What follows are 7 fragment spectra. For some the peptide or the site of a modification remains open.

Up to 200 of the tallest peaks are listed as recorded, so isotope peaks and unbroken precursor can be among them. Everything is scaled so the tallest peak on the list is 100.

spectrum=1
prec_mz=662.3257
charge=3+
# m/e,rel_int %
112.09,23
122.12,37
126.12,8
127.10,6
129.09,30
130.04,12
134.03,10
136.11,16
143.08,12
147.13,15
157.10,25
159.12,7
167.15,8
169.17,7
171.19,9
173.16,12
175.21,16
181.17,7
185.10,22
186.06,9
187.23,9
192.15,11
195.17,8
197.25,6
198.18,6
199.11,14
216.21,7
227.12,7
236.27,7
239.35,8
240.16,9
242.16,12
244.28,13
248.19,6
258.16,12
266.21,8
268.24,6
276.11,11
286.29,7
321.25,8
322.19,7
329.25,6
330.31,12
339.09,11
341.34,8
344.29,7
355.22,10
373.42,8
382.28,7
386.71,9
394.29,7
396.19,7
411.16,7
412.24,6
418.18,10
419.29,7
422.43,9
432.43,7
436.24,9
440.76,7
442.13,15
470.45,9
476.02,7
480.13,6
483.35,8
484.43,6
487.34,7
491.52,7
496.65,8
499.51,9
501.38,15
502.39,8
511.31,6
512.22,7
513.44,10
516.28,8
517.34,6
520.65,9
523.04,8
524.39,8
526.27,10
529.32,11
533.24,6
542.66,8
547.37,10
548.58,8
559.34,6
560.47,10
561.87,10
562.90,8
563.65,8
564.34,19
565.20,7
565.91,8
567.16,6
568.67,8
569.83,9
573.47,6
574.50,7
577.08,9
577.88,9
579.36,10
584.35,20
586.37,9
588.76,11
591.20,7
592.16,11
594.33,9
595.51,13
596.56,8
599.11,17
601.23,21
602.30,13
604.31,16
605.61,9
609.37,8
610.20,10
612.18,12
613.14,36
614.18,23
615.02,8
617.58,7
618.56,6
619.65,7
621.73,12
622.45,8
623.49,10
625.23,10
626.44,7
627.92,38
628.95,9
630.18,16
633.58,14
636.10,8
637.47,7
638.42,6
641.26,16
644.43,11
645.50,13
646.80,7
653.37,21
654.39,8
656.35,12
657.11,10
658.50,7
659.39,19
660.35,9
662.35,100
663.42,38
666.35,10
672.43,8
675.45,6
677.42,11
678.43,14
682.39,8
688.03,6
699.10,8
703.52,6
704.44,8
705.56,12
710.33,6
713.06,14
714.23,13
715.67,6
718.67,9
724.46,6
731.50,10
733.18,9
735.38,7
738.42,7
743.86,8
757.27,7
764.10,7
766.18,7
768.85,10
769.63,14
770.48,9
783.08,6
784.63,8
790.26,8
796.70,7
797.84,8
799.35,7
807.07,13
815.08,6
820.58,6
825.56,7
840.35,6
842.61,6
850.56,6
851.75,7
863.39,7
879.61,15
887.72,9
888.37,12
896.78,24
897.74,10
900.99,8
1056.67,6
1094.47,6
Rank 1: SPTSSVATPSSTIST[Phospho]PTKR
Assignment confidence: about even, 45%
Alternative assignments: SPTSSVATPSSTIS[Phospho]TPTKR - less likely, 30%; SPTSSVATPSS[Phospho]TISTPTKR - less likely, 10%; SPTSSVATPSST[Phospho]ISTPTKR - less likely, 10%
Localization is not certain.
Fragment assignments (top candidate): 627.92 y11^2, 157.10 a2 or y1-18, 185.10 b2, 601.23 y17^3, 584.35 y5-98, 175.21 y1, 501.38 y4, 678.43 y12^2, 633.58 y18^3, 769.63 y6, 807.07 y15^2, 258.16 a3, 656.35 prec-18^3, 731.50 b8, 682.39 y5, 850.56 y16^2, 559.34 b6

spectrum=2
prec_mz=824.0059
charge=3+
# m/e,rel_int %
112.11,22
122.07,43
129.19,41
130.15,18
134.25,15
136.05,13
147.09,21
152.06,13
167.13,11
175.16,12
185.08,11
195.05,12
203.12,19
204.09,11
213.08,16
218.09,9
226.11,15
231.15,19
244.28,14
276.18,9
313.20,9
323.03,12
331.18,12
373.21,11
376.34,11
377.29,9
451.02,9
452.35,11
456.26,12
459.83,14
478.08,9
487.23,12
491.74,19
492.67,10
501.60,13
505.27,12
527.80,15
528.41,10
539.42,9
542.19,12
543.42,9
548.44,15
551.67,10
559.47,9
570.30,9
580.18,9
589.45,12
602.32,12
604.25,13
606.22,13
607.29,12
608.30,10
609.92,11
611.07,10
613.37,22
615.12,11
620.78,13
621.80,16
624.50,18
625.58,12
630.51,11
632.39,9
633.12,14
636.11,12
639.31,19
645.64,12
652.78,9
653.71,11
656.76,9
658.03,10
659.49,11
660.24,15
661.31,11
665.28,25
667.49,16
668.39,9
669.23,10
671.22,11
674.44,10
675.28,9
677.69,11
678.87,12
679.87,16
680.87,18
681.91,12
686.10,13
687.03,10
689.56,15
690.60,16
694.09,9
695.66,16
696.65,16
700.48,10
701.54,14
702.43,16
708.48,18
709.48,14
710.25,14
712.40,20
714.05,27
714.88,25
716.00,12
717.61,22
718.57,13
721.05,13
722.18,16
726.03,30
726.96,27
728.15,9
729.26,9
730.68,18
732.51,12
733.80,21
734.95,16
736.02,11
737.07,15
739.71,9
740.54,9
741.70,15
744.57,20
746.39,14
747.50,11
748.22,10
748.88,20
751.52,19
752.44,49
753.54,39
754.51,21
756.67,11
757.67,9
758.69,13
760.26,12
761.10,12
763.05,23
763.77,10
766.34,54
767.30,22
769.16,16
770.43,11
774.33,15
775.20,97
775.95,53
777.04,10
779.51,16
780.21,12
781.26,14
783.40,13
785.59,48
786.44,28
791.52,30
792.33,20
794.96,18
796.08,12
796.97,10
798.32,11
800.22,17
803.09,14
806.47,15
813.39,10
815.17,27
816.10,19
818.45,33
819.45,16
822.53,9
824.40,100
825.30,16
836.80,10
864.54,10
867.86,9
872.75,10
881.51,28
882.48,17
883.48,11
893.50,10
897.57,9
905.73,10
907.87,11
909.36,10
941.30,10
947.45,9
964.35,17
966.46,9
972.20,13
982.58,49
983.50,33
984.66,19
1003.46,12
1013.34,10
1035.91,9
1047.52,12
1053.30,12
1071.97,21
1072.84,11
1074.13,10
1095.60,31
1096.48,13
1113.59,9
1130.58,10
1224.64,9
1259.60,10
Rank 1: ETT[Phospho]C[Carbamidomethyl]SKESNEELTESC[Carbamidomethyl]ETKK
Assignment confidence: about even, 45%
Alternative assignments: ETTC[Carbamidomethyl]SKES[Phospho]NEELTESC[Carbamidomethyl]ETKK - less likely, 20%; ETTC[Carbamidomethyl]S[Phospho]KESNEELTESC[Carbamidomethyl]ETKK - less likely, 20%; ET[Phospho]TC[Carbamidomethyl]SKESNEELTESC[Carbamidomethyl]ETKK - less likely, 10%
Localization is not certain.
Fragment assignments (top candidate): 752.44 y6, 982.58 y8, 129.19 y1-18, 1095.60 y9, 791.52 prec-98^3, 881.51 y7, 147.09 y1, 203.12 a2, 231.15 b2, 882.48 y7 M+1, 1096.48 y9 M+1, 1003.46 b8, 505.27 y4, 376.34 y3, 1224.64 y10

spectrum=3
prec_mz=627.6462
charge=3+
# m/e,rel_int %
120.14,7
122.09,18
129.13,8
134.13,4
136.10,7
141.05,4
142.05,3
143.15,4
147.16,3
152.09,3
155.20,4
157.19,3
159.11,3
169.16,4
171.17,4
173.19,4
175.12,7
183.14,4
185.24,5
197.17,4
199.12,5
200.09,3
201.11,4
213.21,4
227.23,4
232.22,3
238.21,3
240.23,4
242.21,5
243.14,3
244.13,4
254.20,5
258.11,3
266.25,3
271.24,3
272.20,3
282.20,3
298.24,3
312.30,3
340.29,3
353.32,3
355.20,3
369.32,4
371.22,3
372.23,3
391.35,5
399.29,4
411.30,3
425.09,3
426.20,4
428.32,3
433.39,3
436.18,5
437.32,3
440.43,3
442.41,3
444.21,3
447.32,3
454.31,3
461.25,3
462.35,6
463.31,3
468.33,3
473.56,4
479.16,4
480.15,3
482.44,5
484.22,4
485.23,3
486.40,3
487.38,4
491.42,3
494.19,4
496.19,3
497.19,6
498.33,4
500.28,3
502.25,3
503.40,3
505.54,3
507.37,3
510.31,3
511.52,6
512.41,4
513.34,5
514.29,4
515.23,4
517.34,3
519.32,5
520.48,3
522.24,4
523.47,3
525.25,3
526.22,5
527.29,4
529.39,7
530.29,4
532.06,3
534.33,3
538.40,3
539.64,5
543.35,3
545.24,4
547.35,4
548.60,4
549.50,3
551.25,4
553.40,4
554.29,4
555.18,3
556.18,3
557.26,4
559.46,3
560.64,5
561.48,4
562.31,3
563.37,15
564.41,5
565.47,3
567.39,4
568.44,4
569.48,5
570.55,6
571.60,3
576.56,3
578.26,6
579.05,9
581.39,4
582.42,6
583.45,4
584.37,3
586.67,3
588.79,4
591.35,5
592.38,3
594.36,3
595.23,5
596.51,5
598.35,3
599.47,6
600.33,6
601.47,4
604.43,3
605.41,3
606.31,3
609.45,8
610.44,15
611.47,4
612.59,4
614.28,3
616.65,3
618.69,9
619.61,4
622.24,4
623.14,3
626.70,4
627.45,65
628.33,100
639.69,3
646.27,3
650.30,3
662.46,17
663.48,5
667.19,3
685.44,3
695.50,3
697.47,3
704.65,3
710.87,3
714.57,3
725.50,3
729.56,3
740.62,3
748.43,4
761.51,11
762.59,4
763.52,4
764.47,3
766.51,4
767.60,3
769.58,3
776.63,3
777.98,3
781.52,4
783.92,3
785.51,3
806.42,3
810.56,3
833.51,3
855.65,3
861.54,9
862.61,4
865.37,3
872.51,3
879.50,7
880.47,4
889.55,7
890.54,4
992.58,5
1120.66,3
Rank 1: NRPSS[Phospho]GSLIQVVTTEGR
Assignment confidence: about even, 45%
Alternative assignments: NRPS[Phospho]SGSLIQVVTTEGR - about even, 40%; NRPSSGS[Phospho]LIQVVTTEGR - less likely, 15%
Localization is not certain.
Fragment assignments (top candidate): 662.46 y6, 610.44 b11^2, 563.37 y5, 761.51 y7, 889.55 y8, 879.50 b8, 136.10 b2^2, 175.12 y1, 462.35 y4, 497.19 b9^2, 992.58 b9, 663.48 y6 M+1, 564.41 y5 M+1, 762.59 y7 M+1, 581.39 b6-98, 880.47 b8 M+1, 890.54 y8 M+1, 1120.66 b10, 440.43 b8^2, 271.24 b2, 232.22 y2

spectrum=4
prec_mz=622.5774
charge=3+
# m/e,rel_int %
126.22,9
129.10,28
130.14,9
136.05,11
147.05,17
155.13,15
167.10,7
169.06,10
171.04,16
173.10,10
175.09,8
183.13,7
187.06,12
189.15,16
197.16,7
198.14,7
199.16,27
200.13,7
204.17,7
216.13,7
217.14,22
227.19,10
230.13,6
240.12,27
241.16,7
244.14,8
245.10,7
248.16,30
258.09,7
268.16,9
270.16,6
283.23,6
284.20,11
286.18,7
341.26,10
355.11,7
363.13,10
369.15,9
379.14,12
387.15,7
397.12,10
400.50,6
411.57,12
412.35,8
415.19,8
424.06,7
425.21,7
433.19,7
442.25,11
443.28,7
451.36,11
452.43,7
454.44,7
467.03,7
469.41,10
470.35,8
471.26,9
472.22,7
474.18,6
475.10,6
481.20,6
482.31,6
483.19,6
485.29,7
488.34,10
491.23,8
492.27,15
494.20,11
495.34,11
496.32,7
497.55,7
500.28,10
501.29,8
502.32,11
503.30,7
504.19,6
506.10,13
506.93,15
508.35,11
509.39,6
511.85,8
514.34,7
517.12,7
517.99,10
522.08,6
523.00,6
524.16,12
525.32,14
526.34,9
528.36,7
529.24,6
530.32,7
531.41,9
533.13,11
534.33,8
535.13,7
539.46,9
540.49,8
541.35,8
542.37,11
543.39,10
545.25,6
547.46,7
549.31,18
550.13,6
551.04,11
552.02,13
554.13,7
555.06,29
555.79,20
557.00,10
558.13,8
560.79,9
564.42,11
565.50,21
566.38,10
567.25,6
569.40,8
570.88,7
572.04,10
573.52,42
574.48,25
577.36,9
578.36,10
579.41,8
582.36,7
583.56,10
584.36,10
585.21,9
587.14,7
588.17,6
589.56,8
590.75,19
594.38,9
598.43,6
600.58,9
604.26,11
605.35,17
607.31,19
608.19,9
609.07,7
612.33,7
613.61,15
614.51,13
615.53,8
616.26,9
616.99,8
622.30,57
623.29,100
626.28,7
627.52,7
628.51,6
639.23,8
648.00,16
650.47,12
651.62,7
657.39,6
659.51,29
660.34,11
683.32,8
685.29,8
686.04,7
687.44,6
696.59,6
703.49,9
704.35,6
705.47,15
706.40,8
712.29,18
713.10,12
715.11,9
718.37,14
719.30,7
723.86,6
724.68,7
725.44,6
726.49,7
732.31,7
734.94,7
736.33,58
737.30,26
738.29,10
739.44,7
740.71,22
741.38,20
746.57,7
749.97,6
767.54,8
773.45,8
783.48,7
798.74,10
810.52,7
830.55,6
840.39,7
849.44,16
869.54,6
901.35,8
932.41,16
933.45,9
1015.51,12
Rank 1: ESSES[Phospho]TNTTIEDEDTK
Assignment confidence: less likely, 20%
Alternative assignments: ESS[Phospho]ESTNTTIEDEDTK - less likely, 20%; ESSESTNTT[Phospho]IEDEDTK - less likely, 20%; ESSESTNT[Phospho]TIEDEDTK - less likely, 15%
Localization is not certain.
Fragment assignments (top candidate): 736.33 y6, 248.16 y2, 129.10 y1-18, 737.30 y6 M+1, 217.14 b2, 565.50 b10^2, 607.31 y5, 147.05 y1, 849.44 y7, 189.15 a2, 492.27 y4, 363.13 y3, 608.19 y5 M+1, 433.19 b4

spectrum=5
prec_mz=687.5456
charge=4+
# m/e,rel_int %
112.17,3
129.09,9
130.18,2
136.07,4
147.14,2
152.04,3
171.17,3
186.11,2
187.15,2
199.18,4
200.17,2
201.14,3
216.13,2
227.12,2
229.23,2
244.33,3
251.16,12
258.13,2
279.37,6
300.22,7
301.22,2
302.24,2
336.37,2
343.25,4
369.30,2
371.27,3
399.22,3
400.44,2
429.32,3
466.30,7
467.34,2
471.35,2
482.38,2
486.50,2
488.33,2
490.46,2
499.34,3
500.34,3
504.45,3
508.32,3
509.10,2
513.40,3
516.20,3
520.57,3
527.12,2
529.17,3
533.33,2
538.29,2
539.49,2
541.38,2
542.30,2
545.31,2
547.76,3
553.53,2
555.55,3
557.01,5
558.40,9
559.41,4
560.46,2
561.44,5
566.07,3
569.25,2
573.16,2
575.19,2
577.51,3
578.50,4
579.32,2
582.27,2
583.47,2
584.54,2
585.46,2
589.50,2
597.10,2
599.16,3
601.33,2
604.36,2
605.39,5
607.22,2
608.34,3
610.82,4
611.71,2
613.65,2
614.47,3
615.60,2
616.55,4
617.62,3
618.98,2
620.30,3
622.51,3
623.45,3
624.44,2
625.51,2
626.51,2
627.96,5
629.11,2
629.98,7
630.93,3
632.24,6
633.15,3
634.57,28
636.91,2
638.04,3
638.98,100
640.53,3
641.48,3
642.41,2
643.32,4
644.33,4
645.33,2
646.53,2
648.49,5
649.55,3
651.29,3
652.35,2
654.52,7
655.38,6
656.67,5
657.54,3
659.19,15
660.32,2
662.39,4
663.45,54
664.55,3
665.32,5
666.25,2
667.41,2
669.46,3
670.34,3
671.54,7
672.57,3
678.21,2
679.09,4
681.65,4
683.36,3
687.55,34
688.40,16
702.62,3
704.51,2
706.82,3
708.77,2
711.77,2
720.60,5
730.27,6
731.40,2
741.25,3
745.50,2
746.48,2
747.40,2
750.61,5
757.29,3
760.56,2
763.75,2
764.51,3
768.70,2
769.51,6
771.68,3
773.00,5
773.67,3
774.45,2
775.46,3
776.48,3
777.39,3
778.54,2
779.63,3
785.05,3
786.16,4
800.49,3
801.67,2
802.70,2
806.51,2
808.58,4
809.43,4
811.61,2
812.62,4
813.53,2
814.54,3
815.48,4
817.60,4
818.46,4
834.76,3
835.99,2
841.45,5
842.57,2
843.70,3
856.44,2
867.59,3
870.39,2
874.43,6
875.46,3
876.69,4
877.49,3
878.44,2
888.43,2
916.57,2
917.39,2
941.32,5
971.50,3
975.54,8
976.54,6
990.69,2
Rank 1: KANDES[Phospho]NEHSDVIDSQELSKVS[Phospho]R
Assignment confidence: more likely than not, 75%
Alternative assignments: KANDESNEHSDVIDS[Phospho]QELSKVS[Phospho]R - less likely, 5%; KANDES[Phospho]NEHSDVIDSQELS[Phospho]KVSR - less likely, 5%; KANDESNEHS[Phospho]DVIDSQELSKVS[Phospho]R - less likely, 5%
Localization is not certain.
Fragment assignments (top candidate): 663.45 prec-98^4, 558.40 b5 or y5-98, 343.25 y3-98, 800.49 y7-98, 471.35 y4-98, 569.25 y4, 801.67 y7-98 M+1

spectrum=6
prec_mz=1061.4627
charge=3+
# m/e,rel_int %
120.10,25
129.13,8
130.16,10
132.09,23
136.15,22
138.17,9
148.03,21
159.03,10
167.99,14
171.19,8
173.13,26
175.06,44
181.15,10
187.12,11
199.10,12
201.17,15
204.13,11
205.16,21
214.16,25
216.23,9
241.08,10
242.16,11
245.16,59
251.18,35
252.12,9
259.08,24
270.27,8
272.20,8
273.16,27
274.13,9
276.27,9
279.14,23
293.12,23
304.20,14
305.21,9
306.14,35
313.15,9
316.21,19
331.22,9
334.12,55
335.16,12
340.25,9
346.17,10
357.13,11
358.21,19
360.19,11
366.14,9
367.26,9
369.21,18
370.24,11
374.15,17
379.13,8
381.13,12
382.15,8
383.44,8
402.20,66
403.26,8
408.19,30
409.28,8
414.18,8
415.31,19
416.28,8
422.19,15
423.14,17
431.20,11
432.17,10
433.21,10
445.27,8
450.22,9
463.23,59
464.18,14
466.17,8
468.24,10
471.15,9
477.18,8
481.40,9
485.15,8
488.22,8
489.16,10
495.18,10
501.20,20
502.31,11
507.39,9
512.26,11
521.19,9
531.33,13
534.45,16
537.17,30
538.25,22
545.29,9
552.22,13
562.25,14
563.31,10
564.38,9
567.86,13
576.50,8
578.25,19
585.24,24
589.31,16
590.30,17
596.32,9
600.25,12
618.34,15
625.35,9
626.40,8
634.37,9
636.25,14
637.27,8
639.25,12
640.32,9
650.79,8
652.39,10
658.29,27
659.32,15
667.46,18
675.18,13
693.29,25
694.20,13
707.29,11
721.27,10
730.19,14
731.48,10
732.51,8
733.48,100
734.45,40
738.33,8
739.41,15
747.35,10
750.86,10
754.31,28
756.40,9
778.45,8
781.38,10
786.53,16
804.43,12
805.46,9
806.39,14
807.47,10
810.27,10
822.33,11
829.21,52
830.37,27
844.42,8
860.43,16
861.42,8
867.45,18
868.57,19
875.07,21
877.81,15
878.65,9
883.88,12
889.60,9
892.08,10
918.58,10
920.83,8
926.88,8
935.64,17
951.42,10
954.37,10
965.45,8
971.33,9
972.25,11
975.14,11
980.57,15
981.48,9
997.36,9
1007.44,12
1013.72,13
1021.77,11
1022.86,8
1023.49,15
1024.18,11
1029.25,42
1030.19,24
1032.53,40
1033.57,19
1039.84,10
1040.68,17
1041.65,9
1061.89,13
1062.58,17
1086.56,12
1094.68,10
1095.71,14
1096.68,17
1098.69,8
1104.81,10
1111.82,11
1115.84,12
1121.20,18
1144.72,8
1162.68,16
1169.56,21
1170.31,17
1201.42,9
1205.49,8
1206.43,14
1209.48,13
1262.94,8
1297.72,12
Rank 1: FWEVIS[Phospho]DEHGIDPTGSYHGDSDLQLER
Assignment confidence: more likely than not, 70%
Alternative assignments: FWEVISDEHGIDPTGS[Phospho]YHGDSDLQLER - less likely, 20%
Localization is not certain.
Fragment assignments (top candidate): 463.23 b3, 334.12 b2, 175.06 y1, 1029.25 prec-98^3, 1032.53 y9, 306.14 a2, 658.29 y5, 136.15 immonium Y, 1169.56 y10, 1033.57 y9 M+1, 860.43 y7, 980.57 y18^2, 659.32 y5 M+1, 464.18 b3 M+1, 304.20 y2, 562.25 b4, 1007.44 b17^2, 159.03 immonium W, 545.29 y4, 861.42 y7 M+1, 445.27 b3-18

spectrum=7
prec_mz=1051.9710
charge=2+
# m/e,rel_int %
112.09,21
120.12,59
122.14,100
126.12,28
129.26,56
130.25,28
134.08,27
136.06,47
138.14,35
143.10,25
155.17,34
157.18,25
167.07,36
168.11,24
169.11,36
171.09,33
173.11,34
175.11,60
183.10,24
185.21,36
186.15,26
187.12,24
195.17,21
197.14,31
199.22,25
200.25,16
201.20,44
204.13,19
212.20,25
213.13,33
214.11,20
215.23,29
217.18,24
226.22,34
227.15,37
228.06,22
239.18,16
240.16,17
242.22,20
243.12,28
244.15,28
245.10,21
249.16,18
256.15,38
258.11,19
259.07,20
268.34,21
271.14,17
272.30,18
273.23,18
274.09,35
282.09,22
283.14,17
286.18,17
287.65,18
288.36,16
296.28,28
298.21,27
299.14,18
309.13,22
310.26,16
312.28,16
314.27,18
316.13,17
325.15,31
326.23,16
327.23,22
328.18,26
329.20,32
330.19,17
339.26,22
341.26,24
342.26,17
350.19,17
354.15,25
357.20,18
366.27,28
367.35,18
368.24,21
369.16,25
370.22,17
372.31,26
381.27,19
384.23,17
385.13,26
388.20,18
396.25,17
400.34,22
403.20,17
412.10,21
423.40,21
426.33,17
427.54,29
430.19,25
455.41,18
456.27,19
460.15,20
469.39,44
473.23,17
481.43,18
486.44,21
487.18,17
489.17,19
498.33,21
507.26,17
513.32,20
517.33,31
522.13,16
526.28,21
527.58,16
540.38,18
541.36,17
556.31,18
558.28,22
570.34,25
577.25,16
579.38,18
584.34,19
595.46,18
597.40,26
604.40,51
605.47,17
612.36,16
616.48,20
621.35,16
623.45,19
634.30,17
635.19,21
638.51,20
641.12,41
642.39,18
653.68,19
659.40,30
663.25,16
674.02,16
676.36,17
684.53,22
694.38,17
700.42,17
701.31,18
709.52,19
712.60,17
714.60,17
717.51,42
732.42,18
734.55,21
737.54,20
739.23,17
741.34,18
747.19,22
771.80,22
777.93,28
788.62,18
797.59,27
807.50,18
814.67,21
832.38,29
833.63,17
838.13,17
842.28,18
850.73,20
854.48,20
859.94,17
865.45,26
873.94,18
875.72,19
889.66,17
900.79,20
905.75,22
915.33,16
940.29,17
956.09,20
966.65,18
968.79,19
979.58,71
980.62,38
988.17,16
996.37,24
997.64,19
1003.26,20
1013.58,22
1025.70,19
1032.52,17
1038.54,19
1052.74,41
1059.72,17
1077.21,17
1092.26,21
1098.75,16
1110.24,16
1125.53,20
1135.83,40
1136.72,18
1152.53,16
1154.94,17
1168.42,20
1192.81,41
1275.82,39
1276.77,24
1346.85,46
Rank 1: GTGGVDTAAT[Phospho]GGVFDISNLDR
Assignment confidence: more likely than not, 80%
Alternative assignments: GTGGVDT[Phospho]AATGGVFDISNLDR - less likely, 15%
Localization is not certain.
Fragment assignments (top candidate): 979.58 y8, 175.11 y1, 120.12 immonium F, 604.40 y5, 1346.85 y13-98, 469.39 b6-18, 717.51 y6, 1192.81 y11, 1135.83 y10, 1275.82 y12-98, 980.62 y8 M+1, 517.33 y4, 659.40 b8, 832.38 y7, 372.31 b5, 570.34 b7-18, 1276.77 y12-98 M+1, 273.23 b4, 1136.72 y10 M+1, 605.47 y5 M+1, 403.20 y3, 487.18 b6

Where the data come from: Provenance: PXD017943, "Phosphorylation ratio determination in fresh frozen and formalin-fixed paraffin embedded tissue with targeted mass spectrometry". Species sampled: Homo sapiens. Spectra from Orbitrap Fusion Lumos. MS2 resolution: low (0.5 m/z tolerance).